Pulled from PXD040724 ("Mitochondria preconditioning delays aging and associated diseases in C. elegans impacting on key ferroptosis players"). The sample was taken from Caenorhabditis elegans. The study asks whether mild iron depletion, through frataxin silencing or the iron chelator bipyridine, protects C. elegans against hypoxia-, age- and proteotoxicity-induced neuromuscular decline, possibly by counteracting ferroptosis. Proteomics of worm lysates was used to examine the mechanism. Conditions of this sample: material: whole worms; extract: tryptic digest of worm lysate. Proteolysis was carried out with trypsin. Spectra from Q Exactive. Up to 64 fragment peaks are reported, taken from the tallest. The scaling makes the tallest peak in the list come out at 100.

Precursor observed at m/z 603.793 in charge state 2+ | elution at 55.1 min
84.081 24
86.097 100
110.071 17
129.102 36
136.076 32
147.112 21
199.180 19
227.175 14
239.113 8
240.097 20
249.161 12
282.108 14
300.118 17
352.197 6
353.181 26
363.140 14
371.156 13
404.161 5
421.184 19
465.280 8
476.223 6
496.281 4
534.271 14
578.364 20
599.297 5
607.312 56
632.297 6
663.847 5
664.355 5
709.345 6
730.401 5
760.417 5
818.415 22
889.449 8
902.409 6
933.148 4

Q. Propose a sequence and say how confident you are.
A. (+42.01)-SSTAGQVINC(+57.02)K
Conf.: secure

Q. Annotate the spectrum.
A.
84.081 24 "immonium K-NH3"
86.097 100 "immonium L/I"
110.071 17 "?"
129.102 36 "y_1-H2O"
136.076 32 "?"
147.112 21 "y_1"
199.180 19 "?"
227.175 14 "?"
239.113 8 "?"
240.097 20 "?"
249.161 12 "?"
282.108 14 "?"
300.118 17 "b_3-H2O"
352.197 6 "?"
353.181 26 "?"
363.140 14 "?"
371.156 13 "b_4-H2O"
404.161 5 "y_3-NH3"
421.184 19 "y_3"
465.280 8 "?"
476.223 6 "?"
496.281 4 "?"
534.271 14 "y_4"
578.364 20 "?"
599.297 5 "?"
607.312 56 "?"
632.297 6 "?"
663.847 5 "?"
664.355 5 "?"
709.345 6 "?"
730.401 5 "?"
760.417 5 "?"
818.415 22 "y_7"
889.449 8 "y_8"
902.409 6 "?"
933.148 4 "?"

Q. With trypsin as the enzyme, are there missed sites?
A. It has none.

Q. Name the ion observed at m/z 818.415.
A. The peak at m/z 818.415 is the ion y_7, which here means the last 7 residues (GQVINCK), charge 1+.

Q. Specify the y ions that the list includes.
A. y1, y3, y4, y7 and y8.